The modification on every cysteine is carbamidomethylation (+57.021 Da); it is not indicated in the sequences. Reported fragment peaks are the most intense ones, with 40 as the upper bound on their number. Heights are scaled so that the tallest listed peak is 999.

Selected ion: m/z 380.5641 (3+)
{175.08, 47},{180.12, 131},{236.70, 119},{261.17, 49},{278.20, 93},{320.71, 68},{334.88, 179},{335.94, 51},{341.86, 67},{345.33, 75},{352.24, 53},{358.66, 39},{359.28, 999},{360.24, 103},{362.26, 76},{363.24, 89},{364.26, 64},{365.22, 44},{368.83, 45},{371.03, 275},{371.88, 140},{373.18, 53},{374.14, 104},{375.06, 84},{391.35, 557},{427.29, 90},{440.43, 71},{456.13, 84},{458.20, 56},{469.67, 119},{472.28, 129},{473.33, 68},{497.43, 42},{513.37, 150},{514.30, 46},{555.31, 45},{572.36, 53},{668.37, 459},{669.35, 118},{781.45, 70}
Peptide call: KESIPIIPSR
Posterior probability: 99%
Formula: C51H90N14O15
Explained intensity: 61%
Precursor neutral mass: 1138.670 Da
Stretches of unproven order: K1-I4, P8-S9
Fragment assignments: 359.28 = y3 | 391.35 = b7^2 | 668.37 = b6 | 334.88 = b6^2 | 180.12 = y3^2 | 472.28 = y4 | 236.70 = y4^2 | 669.35 = b6 isotope | 360.24 = y3 isotope | 278.20 = b5^2 | 781.45 = b7 | 341.86 = y6^2 | 458.20 = b4 | 175.08 = y1 | 555.31 = b5

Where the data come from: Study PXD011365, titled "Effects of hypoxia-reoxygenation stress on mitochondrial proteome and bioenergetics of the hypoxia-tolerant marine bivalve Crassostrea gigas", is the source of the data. Taxonomy: Magallana gigas. Sample details: material: gill mitochondria; extract: phosphoprotein-enriched mitochondrial proteins. Enzymatic digestion was performed using trypsin. Fragment masses are of low resolution, good to about 0.5 m/z.